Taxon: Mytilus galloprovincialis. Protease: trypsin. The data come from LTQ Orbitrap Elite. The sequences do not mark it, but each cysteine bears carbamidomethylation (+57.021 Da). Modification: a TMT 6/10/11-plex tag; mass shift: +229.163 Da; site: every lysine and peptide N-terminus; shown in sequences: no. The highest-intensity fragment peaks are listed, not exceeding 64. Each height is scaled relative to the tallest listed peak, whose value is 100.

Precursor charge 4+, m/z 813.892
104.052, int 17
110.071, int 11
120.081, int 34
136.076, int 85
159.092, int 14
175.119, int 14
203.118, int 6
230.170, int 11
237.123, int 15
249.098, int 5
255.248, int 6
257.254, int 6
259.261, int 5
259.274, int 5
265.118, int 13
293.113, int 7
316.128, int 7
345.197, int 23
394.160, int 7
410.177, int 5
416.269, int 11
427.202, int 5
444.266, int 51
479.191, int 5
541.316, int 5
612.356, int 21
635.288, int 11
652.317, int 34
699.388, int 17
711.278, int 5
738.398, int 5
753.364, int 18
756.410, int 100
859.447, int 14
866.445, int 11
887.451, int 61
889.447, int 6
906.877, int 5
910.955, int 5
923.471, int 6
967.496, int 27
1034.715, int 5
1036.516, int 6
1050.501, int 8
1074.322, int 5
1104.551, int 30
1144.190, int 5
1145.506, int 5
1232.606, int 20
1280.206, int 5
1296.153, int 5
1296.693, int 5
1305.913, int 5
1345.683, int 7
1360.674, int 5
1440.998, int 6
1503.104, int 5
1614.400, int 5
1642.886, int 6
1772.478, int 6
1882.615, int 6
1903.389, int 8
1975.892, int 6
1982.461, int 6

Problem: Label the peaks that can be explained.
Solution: 175.119 -> y1 | 427.202 -> y3 | 652.317 -> y6 | 753.364 -> y7 | 866.445 -> y8 | 967.496 -> y9 | 1104.551 -> y10 | 1232.606 -> y11 | 345.197 -> b1 | 444.266 -> b2 | 541.316 -> b3 | 612.356 -> b4 | 699.388 -> b5 | 756.410 -> b6 | 887.451 -> b7 | 410.177 -> y3-NH3 | 635.288 -> y6-NH3 | 738.398 -> b6-H2O | 416.269 -> a2 | 237.123 -> int. TY-CO | 265.118 -> int. TY | 293.113 -> int. YE | 316.128 -> int. EW | 394.160 -> int. TYE | 479.191 -> int. YEW | 104.052 -> M immonium | 110.071 -> H immonium | 120.081 -> F immonium | 136.076 -> Y immonium | 159.092 -> W immonium | 230.170 -> whole tag

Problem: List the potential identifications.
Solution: DVPASGMYFMTYEWLQHTLTPAGHDR
Est. probability: 99%

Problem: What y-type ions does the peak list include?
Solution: y1, y3, y6, y7, y8, y9, y10 and y11.

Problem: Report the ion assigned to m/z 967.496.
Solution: The signal at m/z 967.496 is annotated y9: the last 9 residues (TLTPAGHDR), charge 1+.